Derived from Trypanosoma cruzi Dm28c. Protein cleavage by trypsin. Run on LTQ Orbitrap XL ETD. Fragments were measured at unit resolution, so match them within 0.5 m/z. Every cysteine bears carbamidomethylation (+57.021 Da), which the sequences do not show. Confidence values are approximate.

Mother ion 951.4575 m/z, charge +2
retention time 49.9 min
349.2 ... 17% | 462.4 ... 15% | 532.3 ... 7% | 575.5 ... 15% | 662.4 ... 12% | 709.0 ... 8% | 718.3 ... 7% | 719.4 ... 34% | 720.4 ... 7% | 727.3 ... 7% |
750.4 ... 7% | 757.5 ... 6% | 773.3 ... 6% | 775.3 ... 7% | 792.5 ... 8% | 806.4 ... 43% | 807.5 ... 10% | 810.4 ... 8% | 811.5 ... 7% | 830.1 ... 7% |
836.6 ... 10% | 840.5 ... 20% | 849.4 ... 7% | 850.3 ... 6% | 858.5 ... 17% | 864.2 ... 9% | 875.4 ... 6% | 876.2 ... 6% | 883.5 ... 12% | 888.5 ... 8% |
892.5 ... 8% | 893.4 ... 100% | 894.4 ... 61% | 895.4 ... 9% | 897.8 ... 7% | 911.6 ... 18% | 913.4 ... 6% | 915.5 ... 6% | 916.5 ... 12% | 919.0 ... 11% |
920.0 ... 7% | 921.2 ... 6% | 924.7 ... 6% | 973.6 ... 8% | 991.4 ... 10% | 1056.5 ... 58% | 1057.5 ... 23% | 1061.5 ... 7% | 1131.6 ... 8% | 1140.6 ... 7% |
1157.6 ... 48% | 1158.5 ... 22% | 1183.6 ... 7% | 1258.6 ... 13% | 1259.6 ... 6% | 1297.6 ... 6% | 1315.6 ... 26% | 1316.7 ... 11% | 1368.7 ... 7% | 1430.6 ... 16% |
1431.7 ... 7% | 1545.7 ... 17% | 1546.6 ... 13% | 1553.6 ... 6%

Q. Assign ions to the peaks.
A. y3 (349.2) | y4 (462.4) | y5 (575.5) | y6 (662.4) | y7 (719.4) | y7 iso1 (720.4) | b8-18 (727.3) | y15^2 (773.3) | y8 (806.4) | y8 iso1 (807.5) | y16^2 (830.1) | y17-18^2 (849.4) | y17^2 (858.5) | y9-18 (875.4) | y9 (893.4) | y9 iso1 (894.4) | b10-18 (991.4) | y10 (1056.5) | y10 iso1 (1057.5) | y11-17 (1140.6) | y11 (1157.6) | y11 iso1 (1158.5) | b12 (1183.6) | y12 (1258.6) | y12 iso1 (1259.6) | y13-18 (1297.6) | y13 (1315.6) | y13 iso1 (1316.7) | y14 (1430.6) | y14 iso1 (1431.7) | y15 (1545.7) | y15 iso1 (1546.6) | b16 (1553.6)

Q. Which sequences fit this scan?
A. SVGLDDGTTYSSGSLISSR
Match confidence: 0.99

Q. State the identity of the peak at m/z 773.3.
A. The signal at m/z 773.3 is annotated y15^2: the last 15 residues (DDGTTYSSGSLISSR), charge 2+.

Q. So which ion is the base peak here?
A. Ion y9 is the peak at m/z 893.4: the last 9 residues (SSGSLISSR), charge 1+.

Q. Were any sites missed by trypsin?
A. The peptide contains none.